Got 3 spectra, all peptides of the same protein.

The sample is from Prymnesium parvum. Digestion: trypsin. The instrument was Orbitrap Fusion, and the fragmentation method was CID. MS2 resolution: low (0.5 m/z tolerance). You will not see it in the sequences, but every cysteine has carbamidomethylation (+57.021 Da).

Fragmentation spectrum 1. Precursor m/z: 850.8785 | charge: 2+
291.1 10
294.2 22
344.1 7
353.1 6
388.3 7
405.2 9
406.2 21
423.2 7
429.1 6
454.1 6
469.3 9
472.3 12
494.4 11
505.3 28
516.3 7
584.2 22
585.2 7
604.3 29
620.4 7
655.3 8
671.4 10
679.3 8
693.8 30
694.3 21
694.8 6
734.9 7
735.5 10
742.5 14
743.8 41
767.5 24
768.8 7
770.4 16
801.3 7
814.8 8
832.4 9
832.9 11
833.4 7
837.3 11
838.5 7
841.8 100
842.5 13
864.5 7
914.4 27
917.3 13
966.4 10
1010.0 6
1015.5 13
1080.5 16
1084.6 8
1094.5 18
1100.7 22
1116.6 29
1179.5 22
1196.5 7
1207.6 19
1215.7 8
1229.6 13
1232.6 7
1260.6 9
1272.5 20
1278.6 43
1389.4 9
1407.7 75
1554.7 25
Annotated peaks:
  291.1 y3+
  388.3 y4-H2O+
  406.2 y4+
  429.1 b4+
  469.3 b5-NH3+
  505.3 y5+
  584.2 b6-NH3+
  585.2 b6-NH3+ iso1
  604.3 y6+
  767.5 y7+
  841.8 prec-H2O++
  914.4 y8+
  917.3 b8-NH3+
  1080.5 b9-NH3+
  1100.7 y9+
  1179.5 b10-NH3+
  1196.5 b10+
  1215.7 y10+
  1272.5 y11+
  1278.6 b11-NH3+
  1554.7 b14+
Proposed peptide: QGDQGDWFYVVDSGK
Confidence in the match: 0.99
Other contenders: none found

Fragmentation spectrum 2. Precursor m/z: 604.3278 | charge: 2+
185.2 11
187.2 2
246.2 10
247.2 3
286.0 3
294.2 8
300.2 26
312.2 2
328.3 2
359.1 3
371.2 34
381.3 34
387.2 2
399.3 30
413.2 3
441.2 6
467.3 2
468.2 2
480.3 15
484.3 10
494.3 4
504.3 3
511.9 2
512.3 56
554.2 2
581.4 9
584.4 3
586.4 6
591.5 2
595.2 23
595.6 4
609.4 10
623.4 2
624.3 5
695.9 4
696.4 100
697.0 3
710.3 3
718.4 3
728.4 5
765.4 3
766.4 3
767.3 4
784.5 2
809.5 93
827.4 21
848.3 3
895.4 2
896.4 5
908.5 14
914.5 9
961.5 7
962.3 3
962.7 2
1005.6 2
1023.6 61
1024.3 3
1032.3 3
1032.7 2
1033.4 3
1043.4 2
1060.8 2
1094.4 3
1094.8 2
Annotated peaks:
  185.2 b2+
  294.2 y2+
  300.2 b3+
  371.2 a4+
  381.3 y3+
  399.3 b4+
  480.3 y4+
  484.3 a5+
  494.3 b5-H2O+
  512.3 b5+
  581.4 b6-H2O+
  595.2 prec-H2O++
  609.4 y5+
  696.4 y6+
  710.3 b7-H2O+
  728.4 b7+
  809.5 y7+
  827.4 b8+
  896.4 b9-H2O+
  908.5 y8+
  914.5 b9+
  1005.6 y9-H2O+
  1023.6 y9+
Proposed peptide: LADVLSEVSFK
Confidence in the match: 0.99
Other contenders: none found

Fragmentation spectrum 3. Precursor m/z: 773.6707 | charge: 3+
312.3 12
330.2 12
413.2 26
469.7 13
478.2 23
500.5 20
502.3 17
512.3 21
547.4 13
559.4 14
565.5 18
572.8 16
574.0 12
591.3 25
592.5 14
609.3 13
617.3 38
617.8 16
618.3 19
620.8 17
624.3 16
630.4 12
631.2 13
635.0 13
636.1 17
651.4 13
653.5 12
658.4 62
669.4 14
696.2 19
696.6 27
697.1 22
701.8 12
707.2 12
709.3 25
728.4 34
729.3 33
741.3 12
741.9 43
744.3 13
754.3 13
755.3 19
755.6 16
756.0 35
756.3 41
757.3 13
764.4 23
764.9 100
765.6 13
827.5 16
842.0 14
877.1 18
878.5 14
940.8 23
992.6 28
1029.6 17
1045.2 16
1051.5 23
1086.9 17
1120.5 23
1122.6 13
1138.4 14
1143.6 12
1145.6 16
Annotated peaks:
  478.2 b4-H2O+ or y9++
  591.3 y11++
  624.3 y6-NH3+
  635.0 y12++
  728.4 y7+
  827.5 y8+
  877.1 y16++
  1029.6 b19++
  1051.5 b9+
  1086.9 b20++
  1138.4 b10+
Proposed peptide: DYCGAAHYLSPEQVSGQGHDK
Confidence in the match: 0.99
Other contenders: none found

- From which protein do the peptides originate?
  protein-serine/threonine phosphatase (AB1Y20_009579, A0AB34K651).

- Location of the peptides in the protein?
  QGDQGDWFYVVDSGK (521-535), LADVLSEVSFK (628-638), DYCGAAHYLSPEQVSGQGHDK (911-931).

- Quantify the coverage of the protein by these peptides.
  4% of the protein: 47 of 1066 residues.